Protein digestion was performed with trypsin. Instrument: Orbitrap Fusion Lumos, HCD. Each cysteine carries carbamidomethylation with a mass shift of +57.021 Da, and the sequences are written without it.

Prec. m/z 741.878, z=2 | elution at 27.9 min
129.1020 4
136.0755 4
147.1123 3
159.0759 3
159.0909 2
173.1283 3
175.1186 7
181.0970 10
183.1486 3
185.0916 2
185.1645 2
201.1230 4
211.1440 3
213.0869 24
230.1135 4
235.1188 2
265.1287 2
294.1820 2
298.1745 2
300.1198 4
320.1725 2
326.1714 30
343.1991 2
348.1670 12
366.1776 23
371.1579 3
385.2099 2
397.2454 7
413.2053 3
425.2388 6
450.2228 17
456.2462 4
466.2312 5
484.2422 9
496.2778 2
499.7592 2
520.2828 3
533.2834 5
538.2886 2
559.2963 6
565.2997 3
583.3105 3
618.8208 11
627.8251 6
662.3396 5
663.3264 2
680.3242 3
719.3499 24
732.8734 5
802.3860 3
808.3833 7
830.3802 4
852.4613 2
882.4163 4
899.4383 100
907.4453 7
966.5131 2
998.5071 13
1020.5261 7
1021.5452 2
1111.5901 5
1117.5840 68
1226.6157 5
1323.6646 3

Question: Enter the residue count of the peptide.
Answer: Number of residues: 12.

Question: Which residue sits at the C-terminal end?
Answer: Arginine, symbol R.

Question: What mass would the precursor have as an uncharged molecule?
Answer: 1481.741 Da [(m/z − 1.00728) × 2].

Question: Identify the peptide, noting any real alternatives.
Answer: EVHPLVQCPFTR
Conf.: near certain

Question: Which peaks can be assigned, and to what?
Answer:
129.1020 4 ?
136.0755 4 ?
147.1123 3 ?
159.0759 3 ?
159.0909 2 ?
173.1283 3 ?
175.1186 7 y1
181.0970 10 ?
183.1486 3 ?
185.0916 2 ?
185.1645 2 ?
201.1230 4 a2
211.1440 3 ?
213.0869 24 ?
230.1135 4 ?
235.1188 2 ?
265.1287 2 ?
294.1820 2 ?
298.1745 2 ?
300.1198 4 ?
320.1725 2 ?
326.1714 30 ?
343.1991 2 ?
348.1670 12 b3-H2O
366.1776 23 b3
371.1579 3 ?
385.2099 2 ?
397.2454 7 ?
413.2053 3 ?
425.2388 6 ?
450.2228 17 ?
456.2462 4 ?
466.2312 5 ?
484.2422 9 ?
496.2778 2 ?
499.7592 2 ?
520.2828 3 y4
533.2834 5 ?
538.2886 2 ?
559.2963 6 y9^2
565.2997 3 ?
583.3105 3 ?
618.8208 11 y10-H2O^2
627.8251 6 y10^2
662.3396 5 ?
663.3264 2 ?
680.3242 3 y5
719.3499 24 ?
732.8734 5 prec-H2O^2
802.3860 3 ?
808.3833 7 y6
830.3802 4 ?
852.4613 2 ?
882.4163 4 ?
899.4383 100 ?
907.4453 7 y7
966.5131 2 ?
998.5071 13 ?
1020.5261 7 y8
1021.5452 2 ?
1111.5901 5 ?
1117.5840 68 y9
1226.6157 5 ?
1323.6646 3 ?

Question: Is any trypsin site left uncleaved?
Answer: Missed cleavages: none.

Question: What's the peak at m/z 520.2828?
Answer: m/z 520.2828 is identified as y4, representing the last 4 residues (PFTR), charge 1+.

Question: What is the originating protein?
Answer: Ectonucleotide pyrophosphatase/phosphodiesterase family member 1 (ENPP1, P22413), residues 607 to 618.